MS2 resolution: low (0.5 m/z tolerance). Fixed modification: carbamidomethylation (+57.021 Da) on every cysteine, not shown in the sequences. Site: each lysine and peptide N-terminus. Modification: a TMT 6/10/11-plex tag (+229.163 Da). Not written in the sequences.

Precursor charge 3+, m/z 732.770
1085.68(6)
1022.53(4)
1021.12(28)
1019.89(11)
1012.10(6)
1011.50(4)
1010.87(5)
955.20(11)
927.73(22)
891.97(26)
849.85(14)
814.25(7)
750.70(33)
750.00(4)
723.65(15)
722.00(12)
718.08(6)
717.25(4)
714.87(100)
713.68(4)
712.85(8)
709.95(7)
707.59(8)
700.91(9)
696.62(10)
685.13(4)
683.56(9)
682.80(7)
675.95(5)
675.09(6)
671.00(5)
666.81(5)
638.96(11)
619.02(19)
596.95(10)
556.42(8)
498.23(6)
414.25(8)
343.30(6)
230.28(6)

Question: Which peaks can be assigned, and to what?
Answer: 343.30 b1; 414.25 b2; 498.23 y4; 556.42 y8++; 619.02 y15+++; 683.56 y6; 722.00 b9++; 849.85 b12++; 891.97 y14++; 927.73 y15++; 955.20 b14++; 1011.50 b15++; 1085.68 b8

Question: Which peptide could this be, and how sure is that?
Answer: IAPCITAEKANAPLIR
Posterior probability: 0.99

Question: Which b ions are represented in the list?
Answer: b1, b2, b8, b9, b12, b14 and b15.